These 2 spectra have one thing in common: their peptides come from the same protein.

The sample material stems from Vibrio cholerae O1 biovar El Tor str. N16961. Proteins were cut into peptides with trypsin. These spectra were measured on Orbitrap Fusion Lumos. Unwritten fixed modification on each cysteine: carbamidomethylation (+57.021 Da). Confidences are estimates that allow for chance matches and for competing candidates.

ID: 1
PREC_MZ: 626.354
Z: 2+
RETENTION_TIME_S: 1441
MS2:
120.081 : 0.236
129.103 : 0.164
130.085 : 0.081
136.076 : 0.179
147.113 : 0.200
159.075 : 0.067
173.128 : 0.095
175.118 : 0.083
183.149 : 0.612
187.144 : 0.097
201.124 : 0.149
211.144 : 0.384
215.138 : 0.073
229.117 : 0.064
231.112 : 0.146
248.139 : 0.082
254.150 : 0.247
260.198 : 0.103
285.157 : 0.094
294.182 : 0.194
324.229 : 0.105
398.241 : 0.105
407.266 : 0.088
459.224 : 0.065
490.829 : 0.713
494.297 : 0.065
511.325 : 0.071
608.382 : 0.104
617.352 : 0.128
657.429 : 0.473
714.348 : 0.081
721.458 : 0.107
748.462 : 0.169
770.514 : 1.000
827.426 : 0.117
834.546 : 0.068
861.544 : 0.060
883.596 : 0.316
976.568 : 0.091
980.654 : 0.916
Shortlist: {"QFDIEVIIFK": "confident"}
Peak identities:
mz,ion
147.113,y1
294.182,y2
407.266,y3
748.462,y6
861.544,y7
976.568,y8
129.103,y1-H2O
130.085,y1-NH3
714.348,b6-H2O
827.426,b7-H2O
248.139,a2
617.352,p-H2O++
120.081,immonium F
Probably mixed in: ASLPILGNLLLK (2+, m/z 626.40): b2 159.075, y2 260.198, y6 657.429, y7 770.514, y8 883.596, y9 980.654

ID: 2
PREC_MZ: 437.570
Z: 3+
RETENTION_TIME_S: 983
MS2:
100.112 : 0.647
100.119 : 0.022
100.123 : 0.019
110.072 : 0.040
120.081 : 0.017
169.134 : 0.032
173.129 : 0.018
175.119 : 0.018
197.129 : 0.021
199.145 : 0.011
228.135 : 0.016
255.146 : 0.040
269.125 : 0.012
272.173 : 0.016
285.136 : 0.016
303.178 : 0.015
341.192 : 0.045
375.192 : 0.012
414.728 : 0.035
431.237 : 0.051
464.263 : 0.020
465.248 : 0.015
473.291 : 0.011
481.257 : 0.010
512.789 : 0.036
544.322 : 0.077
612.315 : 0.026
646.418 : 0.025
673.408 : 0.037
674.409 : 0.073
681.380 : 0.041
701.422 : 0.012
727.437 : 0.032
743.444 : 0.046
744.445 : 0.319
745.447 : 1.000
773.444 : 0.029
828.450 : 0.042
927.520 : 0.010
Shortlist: {"QSAPVFHIQAGR": "confident"}
Peak identities:
mz,ion
175.119,y1
303.178,y3
431.237,y4
544.322,y5
681.380,y6
341.192,y6++
828.450,y7
414.728,y7++
927.520,y8
464.263,y8++
512.789,y9++
269.125,b3-H2O
465.248,b5-H2O
612.315,b6-H2O
375.192,b7-H2O++
110.072,immonium H
120.081,immonium F

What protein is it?
Peptidoglycan binding protein CsiV (VC_1887, Q9KQW1).

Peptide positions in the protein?
QFDIEVIIFK (33-42), QSAPVFHIQAGR (119-130).

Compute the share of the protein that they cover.
22 of 266 residues, which is 8%.